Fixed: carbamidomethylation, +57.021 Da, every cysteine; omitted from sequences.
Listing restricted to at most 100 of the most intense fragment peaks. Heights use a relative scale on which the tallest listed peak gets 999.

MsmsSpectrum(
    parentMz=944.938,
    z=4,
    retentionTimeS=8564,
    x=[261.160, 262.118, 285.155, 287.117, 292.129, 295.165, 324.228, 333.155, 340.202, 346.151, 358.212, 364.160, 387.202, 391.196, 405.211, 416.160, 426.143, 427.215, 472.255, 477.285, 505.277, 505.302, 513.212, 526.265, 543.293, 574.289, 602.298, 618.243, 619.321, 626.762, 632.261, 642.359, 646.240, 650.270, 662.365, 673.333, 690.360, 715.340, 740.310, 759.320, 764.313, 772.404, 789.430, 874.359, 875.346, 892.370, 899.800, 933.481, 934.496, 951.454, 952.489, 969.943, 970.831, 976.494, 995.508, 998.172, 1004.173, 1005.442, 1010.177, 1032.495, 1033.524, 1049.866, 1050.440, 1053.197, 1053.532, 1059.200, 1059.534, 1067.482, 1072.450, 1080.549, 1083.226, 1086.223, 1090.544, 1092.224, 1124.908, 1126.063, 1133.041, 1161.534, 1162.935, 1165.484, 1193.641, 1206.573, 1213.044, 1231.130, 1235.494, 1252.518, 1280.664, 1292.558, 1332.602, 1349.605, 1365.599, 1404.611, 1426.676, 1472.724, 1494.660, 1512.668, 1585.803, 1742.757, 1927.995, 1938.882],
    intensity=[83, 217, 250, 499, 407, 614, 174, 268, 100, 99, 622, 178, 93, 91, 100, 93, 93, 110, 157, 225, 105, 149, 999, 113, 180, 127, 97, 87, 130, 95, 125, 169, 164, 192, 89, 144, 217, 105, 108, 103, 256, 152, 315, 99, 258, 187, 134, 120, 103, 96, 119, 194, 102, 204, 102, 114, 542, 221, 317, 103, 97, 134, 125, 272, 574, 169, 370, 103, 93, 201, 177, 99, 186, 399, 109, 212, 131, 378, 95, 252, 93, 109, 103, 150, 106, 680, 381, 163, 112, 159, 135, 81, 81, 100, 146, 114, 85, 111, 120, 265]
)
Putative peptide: FPLFNAVYQICYQGHPVTEFISCLQNHPEHM
Est. probability: 99%
Molecular formula: C172H246N44O47S3
Intensity explained: 54%
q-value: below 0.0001
Protein match: Glycerol-3-phosphate dehydrogenase [NAD(+)] (LOC127376786, A0A8C4IJD5)
Location: 332-362
Organism: Dicentrarchus labrax
Measured neutral mass: 3775.723 Da
Stretches of unproven order: F1-L3, C11-H15, P16-V17, T18-E19, C23-L24, H30-M31
Fragment ions:
internal LF	261.160
internal FN	262.118
internal NAV	285.155
y2	287.117
internal YQ	292.129
internal FNA	333.155
b3-18	340.202
internal HPE-18	346.151
b3	358.212
internal HPE	364.160
internal VYQ	391.196
internal YQI	405.211
y3	416.160
internal PVTE	427.215
internal PLFN	472.255
a4	477.285
b4	505.277
y4	513.212
internal PLFNA	543.293
internal PVTEF	574.289
b5-17	602.298
y10-17^2+	618.243
b5	619.321
y10^2+	626.762
y5-18	632.261
internal PLFNAV	642.359
y5	650.270
a6	662.365
b6-17	673.333
b6	690.360
y6	764.313
b7-17	772.404
b7	789.430
y7-18	874.359
y7-17	875.346
y7	892.370
b8	952.489
y16^2+	969.943
b9	1080.549
b19^2+	1133.041
y9	1165.484
b10	1193.641
b20^2+	1206.573
y10-17	1235.494
y10	1252.518
y21^2+	1292.558
y11	1365.599
y23-17^2+	1404.611
y24^2+	1494.660
y12	1512.668
y14	1742.757
y16	1938.882

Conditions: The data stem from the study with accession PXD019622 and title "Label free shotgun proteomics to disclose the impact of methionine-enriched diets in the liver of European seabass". The sample under study is from Dicentrarchus labrax. Sample conditions: material: liver; time: 85 days of feeding. The sample was digested using trypsin. Acquisition instrument: Q Exactive.